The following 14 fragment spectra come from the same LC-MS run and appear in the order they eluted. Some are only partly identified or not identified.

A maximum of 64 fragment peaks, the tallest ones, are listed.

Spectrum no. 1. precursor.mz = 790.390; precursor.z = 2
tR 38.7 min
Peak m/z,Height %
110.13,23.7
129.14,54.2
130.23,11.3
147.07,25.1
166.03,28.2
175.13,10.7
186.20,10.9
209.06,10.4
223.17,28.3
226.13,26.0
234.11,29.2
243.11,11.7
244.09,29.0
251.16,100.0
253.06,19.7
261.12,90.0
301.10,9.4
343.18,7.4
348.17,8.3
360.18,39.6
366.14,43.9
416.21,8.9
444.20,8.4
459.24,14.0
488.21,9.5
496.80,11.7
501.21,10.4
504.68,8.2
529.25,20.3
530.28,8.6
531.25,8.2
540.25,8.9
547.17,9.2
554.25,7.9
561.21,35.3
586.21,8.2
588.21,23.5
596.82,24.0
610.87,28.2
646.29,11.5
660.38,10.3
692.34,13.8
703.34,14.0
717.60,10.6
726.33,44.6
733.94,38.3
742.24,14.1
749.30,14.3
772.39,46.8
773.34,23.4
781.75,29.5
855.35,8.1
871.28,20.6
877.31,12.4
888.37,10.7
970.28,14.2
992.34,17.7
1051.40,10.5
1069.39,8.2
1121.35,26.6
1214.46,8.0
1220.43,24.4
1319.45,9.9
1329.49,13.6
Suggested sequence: LHDYYK[Carbamidomethyl]DEVVNK
How sure: 75%
What each peak is: y1+ (147.07) | y2+ (261.12) | y3+ (360.18) | y4+ (459.24) | y5+ (588.21) | y6+ (703.34) | y7+ (888.37) | y8+ (1051.40) | y9+ (1214.46) | y10+ (1329.49) | y11++ (733.94) | b2+ (251.16) | b3+ (366.14) | b4+ (529.25) | b5+ (692.34) | b6+ (877.31) | b7+ (992.34) | b7++ (496.80) | b8+ (1121.35) | b8++ (561.21) | b9+ (1220.43) | b9++ (610.87) | b10+ (1319.45) | y1-H2O+ (129.14) | y2-H2O+ (243.11) | y2-NH3+ (244.09) | b3-H2O+ (348.17) | a2+ (223.17) | a4+ (501.21) | imm. H (110.13) | b4+ 13C (530.28)

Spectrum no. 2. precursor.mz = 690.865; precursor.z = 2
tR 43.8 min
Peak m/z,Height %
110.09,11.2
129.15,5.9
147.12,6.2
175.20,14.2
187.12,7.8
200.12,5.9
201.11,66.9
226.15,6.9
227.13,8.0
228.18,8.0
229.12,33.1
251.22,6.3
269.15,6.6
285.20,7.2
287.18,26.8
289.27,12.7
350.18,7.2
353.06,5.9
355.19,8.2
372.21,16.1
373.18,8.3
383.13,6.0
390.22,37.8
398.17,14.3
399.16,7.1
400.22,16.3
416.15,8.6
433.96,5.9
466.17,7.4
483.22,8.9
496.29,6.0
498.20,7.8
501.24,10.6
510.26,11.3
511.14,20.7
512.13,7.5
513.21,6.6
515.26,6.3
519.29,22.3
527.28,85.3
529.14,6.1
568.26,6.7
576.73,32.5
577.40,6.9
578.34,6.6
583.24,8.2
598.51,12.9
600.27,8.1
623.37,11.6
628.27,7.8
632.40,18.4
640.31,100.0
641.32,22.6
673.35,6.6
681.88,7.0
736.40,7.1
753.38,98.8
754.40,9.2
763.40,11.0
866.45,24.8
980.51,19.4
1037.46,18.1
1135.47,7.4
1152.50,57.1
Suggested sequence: VEN[Deamidated]GNIILHTNR
How sure: 99%
Chemical formula: C58H97N19O20
Backbone bonds with an ion: 10 of 11
Residues whose order the peaks leave open: V1-E2
What each peak is: y1+ (175.20) | y2+ (289.27) | y3+ (390.22) | y4+ (527.28) | y5+ (640.31) | y6+ (753.38) | y7+ (866.45) | y7++ (433.96) | y8+ (980.51) | y9+ (1037.46) | y9++ (519.29) | y10+ (1152.50) | y10++ (576.73) | b2+ (229.12) | b5+ (515.26) | b6+ (628.27) | y3-H2O+ (372.21) | y5-NH3+ (623.37) | y6-NH3+ (736.40) | y10-NH3+ (1135.47) | y11-H2O++ (632.40) | b4-H2O+ (383.13) | b5-NH3+ (498.20) | a2+ (201.11) | a6+ (600.27) | y4-NH3+ or y9-H2O++ (510.26) | precursor-H2O++ (681.88) | imm. H (110.09) | y5+ 13C (641.32) | y6+ 13C (754.40)

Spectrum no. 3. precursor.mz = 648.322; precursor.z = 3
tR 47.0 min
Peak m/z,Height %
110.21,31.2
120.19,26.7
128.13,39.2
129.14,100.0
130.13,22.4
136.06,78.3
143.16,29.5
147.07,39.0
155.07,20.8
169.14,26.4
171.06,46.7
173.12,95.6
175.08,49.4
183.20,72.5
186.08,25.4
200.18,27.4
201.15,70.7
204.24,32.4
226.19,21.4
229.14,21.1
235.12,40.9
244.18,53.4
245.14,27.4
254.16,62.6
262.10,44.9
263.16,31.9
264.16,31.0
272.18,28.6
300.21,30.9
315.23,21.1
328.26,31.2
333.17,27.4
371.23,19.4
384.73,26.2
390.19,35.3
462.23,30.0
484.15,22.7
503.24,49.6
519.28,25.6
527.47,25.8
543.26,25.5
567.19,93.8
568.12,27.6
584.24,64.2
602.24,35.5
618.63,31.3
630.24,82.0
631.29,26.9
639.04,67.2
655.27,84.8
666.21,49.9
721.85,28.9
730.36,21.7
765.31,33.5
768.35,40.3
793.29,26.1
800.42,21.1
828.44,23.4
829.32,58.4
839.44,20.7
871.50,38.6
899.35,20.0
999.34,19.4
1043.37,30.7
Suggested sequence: KGTPVGPYDQMIAGHAGSR via the M+1 peak
How sure: 90%
Other candidates: VTAVEAKEDGIYVSM[Oxidation]EGK via the M+1 peak, probability 5%
The evidence is split between these peptides.
Chemical formula: C83H132N26O26S
Backbone bonds with an ion: 11 of 18
Residues whose order the peaks leave open: K1-G2, P4-V5, G6-Y8, D9-Q10, G14-H15, A16-G17
What each peak is for the leading candidate: y1+ (175.08) | y2+ (262.10) | y4+ (390.19) | y6+ (584.24) | y7+ (655.27) | y7++ (328.26) | y8+ (768.35) | y8++ (384.73) | y9+ (899.35) | y14++ (730.36) | y16++ (828.44) | b2+ (186.08) | b8+ (800.42) | b2-NH3+ (169.14) | imm. H (110.21) | imm. Y (136.06)

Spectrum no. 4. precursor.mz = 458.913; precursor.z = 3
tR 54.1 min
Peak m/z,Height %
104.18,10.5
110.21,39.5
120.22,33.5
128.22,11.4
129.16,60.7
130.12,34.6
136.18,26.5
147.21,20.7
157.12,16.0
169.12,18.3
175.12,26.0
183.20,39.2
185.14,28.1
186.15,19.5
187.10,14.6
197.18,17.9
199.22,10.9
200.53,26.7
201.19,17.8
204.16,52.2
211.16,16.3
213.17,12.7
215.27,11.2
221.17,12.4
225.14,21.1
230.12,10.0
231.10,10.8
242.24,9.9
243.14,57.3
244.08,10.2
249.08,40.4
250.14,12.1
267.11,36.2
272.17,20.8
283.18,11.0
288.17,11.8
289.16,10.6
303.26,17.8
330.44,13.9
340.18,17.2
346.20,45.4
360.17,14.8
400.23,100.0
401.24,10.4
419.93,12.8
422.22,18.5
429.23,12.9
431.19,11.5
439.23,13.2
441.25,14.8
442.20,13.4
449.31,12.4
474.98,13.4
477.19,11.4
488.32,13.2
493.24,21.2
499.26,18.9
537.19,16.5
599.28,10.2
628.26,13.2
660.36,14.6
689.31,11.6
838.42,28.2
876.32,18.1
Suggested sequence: [Acetyl]-DLEHPIEVPVGK
How sure: 60%
What each peak is: y1+ (147.21) | y2+ (204.16) | y3+ (303.26) | y5+ (499.26) | y6+ (628.26) | y8+ (838.42) | y8++ (419.93) | b4+ (537.19) | b7+ (876.32) | y1-H2O+ (129.16) | a2+ (243.14) | y4+ or b3+ (400.23) | y9++ or b8++ (488.32) | imm. H (110.21)

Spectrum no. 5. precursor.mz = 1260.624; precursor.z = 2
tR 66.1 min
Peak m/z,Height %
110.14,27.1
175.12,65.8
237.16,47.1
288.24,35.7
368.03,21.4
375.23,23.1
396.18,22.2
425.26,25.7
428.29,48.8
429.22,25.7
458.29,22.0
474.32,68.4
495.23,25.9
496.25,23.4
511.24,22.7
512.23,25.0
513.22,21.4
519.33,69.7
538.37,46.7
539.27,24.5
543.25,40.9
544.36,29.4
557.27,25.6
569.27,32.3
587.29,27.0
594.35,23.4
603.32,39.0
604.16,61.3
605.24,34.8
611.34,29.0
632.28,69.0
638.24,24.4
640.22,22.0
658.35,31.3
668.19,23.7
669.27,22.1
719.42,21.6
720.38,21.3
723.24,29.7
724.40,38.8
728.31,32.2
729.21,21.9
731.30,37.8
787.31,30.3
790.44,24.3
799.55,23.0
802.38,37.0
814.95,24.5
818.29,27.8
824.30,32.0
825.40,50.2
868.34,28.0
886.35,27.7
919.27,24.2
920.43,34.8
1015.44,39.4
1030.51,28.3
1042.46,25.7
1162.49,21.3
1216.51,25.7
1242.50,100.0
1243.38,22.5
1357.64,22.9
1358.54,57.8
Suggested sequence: VHNSGHWTQNGASISQFELHLR via the M+2 peak
How sure: 95%
Chemical formula: C110H164N36O33
Backbone bonds with an ion: 9 of 21
Residues whose order the peaks leave open: V1-H2, N3-G5, T8-N10, G11-E18
What each peak is: y1+ (175.12) | y2+ (288.24) | y3+ (425.26) | y4+ (538.37) | y12+ (1357.64) | b2+ (237.16) | b5+ (495.23) | b6+ (632.28) | b7+ (818.29) | b9-NH3+ (1030.51) | a7+ (790.44) | imm. H (110.14)

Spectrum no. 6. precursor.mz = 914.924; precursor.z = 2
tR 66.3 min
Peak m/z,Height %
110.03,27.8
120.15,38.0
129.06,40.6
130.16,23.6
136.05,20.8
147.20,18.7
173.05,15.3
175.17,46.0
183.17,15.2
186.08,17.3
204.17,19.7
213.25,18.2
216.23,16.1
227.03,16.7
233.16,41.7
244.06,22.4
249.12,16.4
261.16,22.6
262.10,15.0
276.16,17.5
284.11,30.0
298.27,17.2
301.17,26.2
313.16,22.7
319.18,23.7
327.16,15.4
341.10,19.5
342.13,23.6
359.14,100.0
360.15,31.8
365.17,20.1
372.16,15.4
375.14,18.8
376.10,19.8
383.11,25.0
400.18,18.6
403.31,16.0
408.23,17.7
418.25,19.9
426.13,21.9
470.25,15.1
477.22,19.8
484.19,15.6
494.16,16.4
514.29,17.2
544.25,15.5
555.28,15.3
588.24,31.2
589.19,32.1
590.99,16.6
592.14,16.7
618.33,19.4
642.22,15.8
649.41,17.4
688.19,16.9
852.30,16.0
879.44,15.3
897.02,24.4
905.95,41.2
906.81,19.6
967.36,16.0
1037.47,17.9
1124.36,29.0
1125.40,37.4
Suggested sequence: FIDQSISAN[Deamidated]TNYDPSR
How sure: 70%
Other candidates: FIDQ[Deamidated]SISANTNYDPSR, probability 20%
Localization is not certain.
What each peak is for the leading candidate: y1+ (175.17) | y3+ (359.14) | y7+ (852.30) | y8+ (967.36) | y8++ (484.19) | y10+ (1125.40) | b2+ (261.16) | b3+ (376.10) | y3-H2O+ (341.10) | y3-NH3+ (342.13) | a2+ (233.16) | precursor-H2O++ (905.95) | imm. Y (136.05) | y3+ 13C (360.15)

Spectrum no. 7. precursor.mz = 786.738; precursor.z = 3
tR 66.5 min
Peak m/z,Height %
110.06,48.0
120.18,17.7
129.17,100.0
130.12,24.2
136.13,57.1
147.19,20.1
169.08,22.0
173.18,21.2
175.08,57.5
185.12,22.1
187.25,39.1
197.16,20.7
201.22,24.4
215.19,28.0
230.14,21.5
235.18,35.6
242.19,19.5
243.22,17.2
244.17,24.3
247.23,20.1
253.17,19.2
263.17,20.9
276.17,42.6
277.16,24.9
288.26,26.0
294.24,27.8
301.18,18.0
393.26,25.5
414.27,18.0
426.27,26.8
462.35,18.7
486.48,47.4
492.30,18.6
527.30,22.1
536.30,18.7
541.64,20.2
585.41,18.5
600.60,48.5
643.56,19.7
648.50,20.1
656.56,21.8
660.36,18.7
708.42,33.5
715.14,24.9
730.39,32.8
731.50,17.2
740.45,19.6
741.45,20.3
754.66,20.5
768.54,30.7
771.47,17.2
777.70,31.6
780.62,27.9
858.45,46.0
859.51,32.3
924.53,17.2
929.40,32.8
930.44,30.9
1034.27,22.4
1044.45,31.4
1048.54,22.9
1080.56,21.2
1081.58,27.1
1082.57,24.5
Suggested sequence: KYVASAVHDVELDAGAANEQIR via the M+2 peak
How sure: 90%
Chemical formula: C101H162N30O35
Backbone bonds with an ion: 9 of 21
Protein: Uncharacterized protein (SPN3US_0169, G5DER2)
Protein positions: 153-174
Residues whose order the peaks leave open: K1-A4, S5-D9, V10-E11, G15-A16, A17-Q20
What each peak is: y1+ (175.08) | y2+ (288.26) | y6+ (730.39) | y8+ (858.45) | y9+ (929.40) | y10+ (1044.45) | b4+ (462.35) | b9++ (486.48) | b11++ (600.60) | y4-H2O+ (527.30) | imm. H (110.06) | imm. Y (136.13) | y6+ 13C (731.50) | y8+ 13C (859.51)

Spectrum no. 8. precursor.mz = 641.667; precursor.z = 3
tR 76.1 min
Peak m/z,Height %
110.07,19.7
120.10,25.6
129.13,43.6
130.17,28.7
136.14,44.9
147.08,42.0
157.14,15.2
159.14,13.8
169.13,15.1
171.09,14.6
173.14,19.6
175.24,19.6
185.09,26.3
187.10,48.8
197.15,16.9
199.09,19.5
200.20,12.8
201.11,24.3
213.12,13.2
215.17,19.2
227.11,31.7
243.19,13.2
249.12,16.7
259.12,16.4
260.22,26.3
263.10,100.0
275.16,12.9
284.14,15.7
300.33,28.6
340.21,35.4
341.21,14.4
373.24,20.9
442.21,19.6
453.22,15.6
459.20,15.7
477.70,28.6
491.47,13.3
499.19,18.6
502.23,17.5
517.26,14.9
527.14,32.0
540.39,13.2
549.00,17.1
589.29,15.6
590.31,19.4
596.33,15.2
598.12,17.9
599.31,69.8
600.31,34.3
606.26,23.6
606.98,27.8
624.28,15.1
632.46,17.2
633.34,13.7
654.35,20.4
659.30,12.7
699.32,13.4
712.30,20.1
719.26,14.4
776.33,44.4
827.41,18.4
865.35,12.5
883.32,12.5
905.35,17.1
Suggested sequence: EYDHIKD[Dehydrated]VNDLPELLK
How sure: 55%
Other candidates: EYD[Dehydrated]HIKDVNDLPELLK, probability 25%; E[Dehydrated]YDHIKDVNDLPELLK, probability 5%
Localization is not certain.
What each peak is for the leading candidate: y1+ (147.08) | y2+ (260.22) | y3+ (373.24) | y3++ (187.10) | y4+ (502.23) | y5+ (599.31) | y5++ (300.33) | y6+ (712.30) | y7+ (827.41) | b7+ (883.32) | b9++ (549.00) | b10++ (606.26) | b13++ (776.33) | y1-H2O+ (129.13) | y2-NH3+ (243.19) | b4-H2O+ (527.14) | b7-H2O+ (865.35) | b7++ or b11+++ (442.21) | imm. H (110.07) | imm. Y (136.14) | y5+ 13C (600.31)

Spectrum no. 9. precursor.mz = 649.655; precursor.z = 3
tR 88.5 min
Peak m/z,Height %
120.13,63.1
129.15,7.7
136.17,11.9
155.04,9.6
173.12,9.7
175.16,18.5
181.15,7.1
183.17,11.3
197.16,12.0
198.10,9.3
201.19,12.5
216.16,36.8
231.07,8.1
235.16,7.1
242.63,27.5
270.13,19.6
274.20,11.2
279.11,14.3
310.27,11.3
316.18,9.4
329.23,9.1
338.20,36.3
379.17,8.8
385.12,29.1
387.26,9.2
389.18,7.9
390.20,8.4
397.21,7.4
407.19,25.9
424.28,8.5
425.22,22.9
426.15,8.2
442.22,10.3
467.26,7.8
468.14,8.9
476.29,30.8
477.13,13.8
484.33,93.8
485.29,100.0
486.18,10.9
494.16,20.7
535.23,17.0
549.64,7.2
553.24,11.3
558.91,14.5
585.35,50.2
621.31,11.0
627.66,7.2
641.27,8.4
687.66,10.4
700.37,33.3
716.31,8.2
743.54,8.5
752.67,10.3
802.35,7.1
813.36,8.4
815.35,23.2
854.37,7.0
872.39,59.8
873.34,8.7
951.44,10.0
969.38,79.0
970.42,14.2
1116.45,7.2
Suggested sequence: E[Dehydrated]LLSQYDFPGDDTPIVR
How sure: 40%
Other candidates: ELLS[Dehydrated]QYDFPGDDTPIVR, probability 30%; ELLSQYD[Dehydrated]FPGDDTPIVR, probability 10%
Localization is not certain.
What each peak is for the leading candidate: y1+ (175.16) | y2+ (274.20) | y3+ (387.26) | y4+ (484.33) | y4++ (242.63) | y5+ (585.35) | y6+ (700.37) | y7+ (815.35) | y8+ (872.39) | y9+ (969.38) | y9++ (485.29) | y10+ (1116.45) | y10++ (558.91) | b3+ (338.20) | b4+ (425.22) | b5+ (553.24) | b6+ (716.31) | y4-NH3+ (467.26) | y8-H2O+ (854.37) | y9-H2O+ (951.44) | y9-H2O++ (476.29) | y10-H2O++ (549.64) | b4-H2O+ (407.19) | b5-H2O+ (535.23) | b7-H2O+ (813.36) | a2+ (197.16) | a3+ (310.27) | a4+ (397.21) | imm. F (120.13) | imm. Y (136.17) | b4+ 13C (426.15) | y8+ 13C (873.34) | y9+ 13C (970.42)

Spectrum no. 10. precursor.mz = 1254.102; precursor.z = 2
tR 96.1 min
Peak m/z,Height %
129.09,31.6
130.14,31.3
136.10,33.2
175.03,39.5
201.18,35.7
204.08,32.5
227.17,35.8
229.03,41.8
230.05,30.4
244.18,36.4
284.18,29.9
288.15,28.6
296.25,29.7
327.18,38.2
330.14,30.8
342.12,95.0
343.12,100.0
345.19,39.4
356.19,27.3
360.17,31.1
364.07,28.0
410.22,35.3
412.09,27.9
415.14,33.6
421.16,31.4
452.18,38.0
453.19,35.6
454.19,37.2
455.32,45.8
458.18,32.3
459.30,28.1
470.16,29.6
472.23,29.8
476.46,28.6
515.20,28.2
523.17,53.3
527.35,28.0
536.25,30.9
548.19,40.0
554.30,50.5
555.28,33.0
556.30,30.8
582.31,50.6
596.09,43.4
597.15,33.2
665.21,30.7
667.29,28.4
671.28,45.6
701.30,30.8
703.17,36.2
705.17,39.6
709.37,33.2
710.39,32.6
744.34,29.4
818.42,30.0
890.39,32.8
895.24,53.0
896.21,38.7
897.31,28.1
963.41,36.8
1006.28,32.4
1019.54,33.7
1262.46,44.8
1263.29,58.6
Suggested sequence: DLLISM[Oxidation]ELALEPSDDFNDEPVK via the M+1 peak
How sure: 90%
Chemical formula: C109H172N24O41S
Backbone bonds with an ion: 9 of 21
Residues whose order the peaks leave open: D1-L2, S5-E7, L8-E11, P12-D14, D15-F16, N17-D18, P20-K22
What each peak is: y3+ (343.12) | y4+ (472.23) | y6+ (701.30) | y8+ (963.41) | y11+ (1262.46) | b2+ (229.03) | b3+ (342.12) | b4+ (455.32) | b7+ (818.42) | b6-H2O+ (671.28) | a2+ (201.18)

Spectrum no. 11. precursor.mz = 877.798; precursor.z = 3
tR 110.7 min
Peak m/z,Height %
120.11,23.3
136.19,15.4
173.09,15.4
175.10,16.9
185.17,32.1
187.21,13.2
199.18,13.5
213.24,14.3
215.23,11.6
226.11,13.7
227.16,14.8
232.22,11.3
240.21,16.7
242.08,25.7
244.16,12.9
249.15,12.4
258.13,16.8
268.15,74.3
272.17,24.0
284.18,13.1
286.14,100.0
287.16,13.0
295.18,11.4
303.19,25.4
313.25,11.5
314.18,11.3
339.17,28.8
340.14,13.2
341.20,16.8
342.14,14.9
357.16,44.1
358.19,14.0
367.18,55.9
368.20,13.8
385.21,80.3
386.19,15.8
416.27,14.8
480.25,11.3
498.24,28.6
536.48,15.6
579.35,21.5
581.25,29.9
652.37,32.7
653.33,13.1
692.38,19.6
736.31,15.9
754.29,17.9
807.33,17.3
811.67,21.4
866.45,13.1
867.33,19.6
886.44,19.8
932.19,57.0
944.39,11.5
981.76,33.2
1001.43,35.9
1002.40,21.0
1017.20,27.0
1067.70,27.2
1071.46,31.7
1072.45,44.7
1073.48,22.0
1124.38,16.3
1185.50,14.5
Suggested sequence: [Delta:H(2)C(2)]-TGTVLTAVLQDYGTLAGHDIYIAGR
How sure: 85%
Backbone bonds with an ion: 18 of 24
Residues whose order the peaks leave open: T1-G2, L9-Q10, D11-T14, H18-D19
What each peak is: y1+ (175.10) | y2+ (232.22) | y3+ (303.19) | y4+ (416.27) | y5+ (579.35) | y6+ (692.38) | y8+ (944.39) | y9+ (1001.43) | y10+ (1072.45) | y11+ (1185.50) | y15++ (811.67) | y17++ (932.19) | y18++ (981.76) | y19++ (1017.20) | y20++ (1067.70) | y21++ (1124.38) | b2+ (185.17) | b3+ (286.14) | b4+ (385.21) | b5+ (498.24) | y16-H2O++ (866.45) | b3-H2O+ (268.15) | b4-H2O+ (367.18) | b5-H2O+ (480.25) | b6-H2O+ (581.25) | b7-H2O+ (652.37) | a3+ (258.13) | a4+ (357.16) | imm. Y (136.19) | b4-H2O+ 13C (368.20) | b4+ 13C (386.19) | b7-H2O+ 13C (653.33) | y9+ 13C (1002.40) | y10+ 13C (1073.48)

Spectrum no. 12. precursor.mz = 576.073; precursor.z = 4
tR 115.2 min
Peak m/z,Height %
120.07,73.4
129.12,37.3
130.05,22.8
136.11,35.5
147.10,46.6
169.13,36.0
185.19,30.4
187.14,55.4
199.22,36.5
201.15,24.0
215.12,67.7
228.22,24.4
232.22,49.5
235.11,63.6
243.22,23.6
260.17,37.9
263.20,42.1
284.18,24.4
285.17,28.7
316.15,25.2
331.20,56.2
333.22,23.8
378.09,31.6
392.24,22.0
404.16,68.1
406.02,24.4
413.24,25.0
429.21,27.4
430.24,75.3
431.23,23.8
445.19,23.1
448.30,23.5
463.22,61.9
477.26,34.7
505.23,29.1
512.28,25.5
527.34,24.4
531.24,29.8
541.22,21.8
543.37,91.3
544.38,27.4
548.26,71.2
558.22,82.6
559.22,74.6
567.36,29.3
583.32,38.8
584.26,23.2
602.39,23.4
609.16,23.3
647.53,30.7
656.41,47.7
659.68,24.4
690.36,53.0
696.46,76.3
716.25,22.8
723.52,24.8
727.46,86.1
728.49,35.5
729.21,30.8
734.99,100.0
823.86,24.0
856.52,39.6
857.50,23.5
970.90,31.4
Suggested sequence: VDFDADKLK[Carbamidomethyl]ENLEALLVALK
How sure: 35%
Other candidates: VDFDADK[Carbamidomethyl]LKENLEALLVALK, probability 35%
Localization is not certain.
What each peak is for the leading candidate: y1+ (147.10) | y2+ (260.17) | y3+ (331.20) | y4+ (430.24) | y5+ (543.37) | y6+ (656.41) | y7+ (727.46) | y8+ (856.52) | y17++ (970.90) | y17+++ (647.53) | y18+++ (696.46) | y19+++ (734.99) | b2+ (215.12) | b4+ (477.26) | b5+ (548.26) | b11+++ (445.19) | b12++ (723.52) | b14++ (823.86) | y1-H2O+ (129.12) | y4-NH3+ (413.24) | a2+ (187.14) | imm. F (120.07) | y4+ 13C (431.23) | y5+ 13C (544.38) | y7+ 13C (728.49) | y8+ 13C (857.50)

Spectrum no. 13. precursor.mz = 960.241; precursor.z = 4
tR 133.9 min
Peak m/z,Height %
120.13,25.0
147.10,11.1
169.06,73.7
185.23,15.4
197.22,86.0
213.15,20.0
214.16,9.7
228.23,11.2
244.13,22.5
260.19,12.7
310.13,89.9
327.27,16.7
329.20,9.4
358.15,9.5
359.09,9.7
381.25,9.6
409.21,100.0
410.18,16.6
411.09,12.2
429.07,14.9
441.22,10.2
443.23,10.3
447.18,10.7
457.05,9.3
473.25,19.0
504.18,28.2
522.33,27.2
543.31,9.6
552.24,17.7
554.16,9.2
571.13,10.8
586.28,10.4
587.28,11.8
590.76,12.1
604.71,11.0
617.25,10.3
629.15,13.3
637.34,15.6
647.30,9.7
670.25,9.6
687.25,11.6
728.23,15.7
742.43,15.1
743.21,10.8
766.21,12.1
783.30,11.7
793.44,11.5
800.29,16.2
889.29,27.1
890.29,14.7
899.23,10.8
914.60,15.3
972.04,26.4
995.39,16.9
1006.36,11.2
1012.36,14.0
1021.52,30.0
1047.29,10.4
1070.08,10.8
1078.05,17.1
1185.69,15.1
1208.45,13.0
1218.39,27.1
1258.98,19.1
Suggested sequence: [Delta:H(2)C(2)]-AVIVLDENDNVIFSQLVDEITHEPDYDAALNVLK
How sure: 90%
Backbone bonds with an ion: 20 of 33
Residues whose order the peaks leave open: A1-V2, E7-D9, N10-V11, S14-Q15, E19-I20, T21-A28
What each peak is: y1+ (147.10) | y2+ (260.19) | y3+ (359.09) | y4+ (473.25) | y5+ (586.28) | y6++ (329.20) | y14++ (793.44) | y16++ (914.60) | y17++ (972.04) | y18++ (1021.52) | y19++ (1078.05) | y21++ (1185.69) | y22++ (1258.98) | b2+ (197.22) | b3+ (310.13) | b4+ (409.21) | b5+ (522.33) | b6+ (637.34) | b9+ (995.39) | b11+ (1208.45) | a2+ (169.06) | a4+ (381.25) | y9+ or b18++ (1006.36) | imm. F (120.13) | b4+ 13C (410.18)

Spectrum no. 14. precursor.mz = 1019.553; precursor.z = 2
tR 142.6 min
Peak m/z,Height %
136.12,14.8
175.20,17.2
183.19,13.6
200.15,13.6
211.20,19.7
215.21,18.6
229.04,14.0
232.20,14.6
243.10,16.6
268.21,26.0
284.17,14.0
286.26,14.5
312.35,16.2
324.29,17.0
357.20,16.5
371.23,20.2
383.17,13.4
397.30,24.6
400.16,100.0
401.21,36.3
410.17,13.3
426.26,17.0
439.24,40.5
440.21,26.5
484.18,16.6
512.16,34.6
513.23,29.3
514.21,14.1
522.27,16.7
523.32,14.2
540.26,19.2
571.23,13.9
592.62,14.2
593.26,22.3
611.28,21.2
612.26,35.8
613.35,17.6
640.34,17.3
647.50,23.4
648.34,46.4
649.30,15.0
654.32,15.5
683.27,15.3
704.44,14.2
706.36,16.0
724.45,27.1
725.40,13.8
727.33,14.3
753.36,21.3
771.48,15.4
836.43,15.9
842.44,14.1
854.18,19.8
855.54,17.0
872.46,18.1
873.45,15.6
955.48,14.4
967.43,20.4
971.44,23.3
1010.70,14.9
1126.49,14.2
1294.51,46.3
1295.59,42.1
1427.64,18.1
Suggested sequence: IDGAVALIM[Oxidation]AVGRAMLYEK via the M+1 peak
How sure: 60%
What each peak is: y3+ (439.24) | y5+ (683.27) | y8+ (967.43) | b2+ (229.04) | b3+ (286.26) | b4+ (357.20) | b7+ (640.34) | b8+ (753.36) | b10+ (971.44) | b2-H2O+ (211.20) | b3-H2O+ (268.21) | a7+ (612.26) | imm. Y (136.12)

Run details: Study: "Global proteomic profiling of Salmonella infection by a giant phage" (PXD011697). The material is from Salmonella phage SPN3US. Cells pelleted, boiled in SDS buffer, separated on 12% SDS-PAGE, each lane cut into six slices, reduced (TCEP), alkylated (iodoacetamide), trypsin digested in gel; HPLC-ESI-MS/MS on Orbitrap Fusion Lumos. The sample: material: cells; medium: M9CA medium with glucose. Digested with trypsin. The experiment used Orbitrap Fusion Lumos as its mass spectrometer. Fragments were measured at unit resolution, so match them within 0.5 m/z.